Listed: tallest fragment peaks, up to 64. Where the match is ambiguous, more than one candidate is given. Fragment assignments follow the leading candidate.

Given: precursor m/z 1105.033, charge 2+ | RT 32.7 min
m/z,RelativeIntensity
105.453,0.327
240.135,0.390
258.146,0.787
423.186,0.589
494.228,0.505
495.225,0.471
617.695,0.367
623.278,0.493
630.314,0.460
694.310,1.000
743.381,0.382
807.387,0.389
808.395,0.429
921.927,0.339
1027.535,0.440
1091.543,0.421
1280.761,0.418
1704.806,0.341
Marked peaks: 423.186: y3+ | 494.228: y4+ | 623.278: y5+ | 694.310: y6+ | 807.387: y7+ | 1091.543: y10+ | 258.146: b3+ | 630.314: y12-H2O++ | 240.135: b3-H2O+
Best candidate: VGTISANSDSSVGNIIAEAM[Oxidation]EK (prob. 0.90)
Modifications: oxidation on M20; Formula: C90H153N25O37S; Explained intensity: 59%; Cleavages seen: 7 of 21; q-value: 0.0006; Measured neutral mass: 2208.051 Da; Peptide ends: one end was not made by the enzyme; Order not fixed by the main ion series: V1-T3, I4-V12, G13-I15, M20-K22

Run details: The study covers Vibrio anguillarum and Elsinorevirus NO16. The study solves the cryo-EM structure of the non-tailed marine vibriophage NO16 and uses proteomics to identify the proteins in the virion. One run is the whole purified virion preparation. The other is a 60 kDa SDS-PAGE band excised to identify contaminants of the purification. Experimental condition: material: SDS-PAGE gel band (60 kDa) of purified phage preparation; extract: in-gel trypsin digestion. The proteins were cleaved with trypsin. Instrument: Orbitrap Exploris 240 (fragmentation by HCD).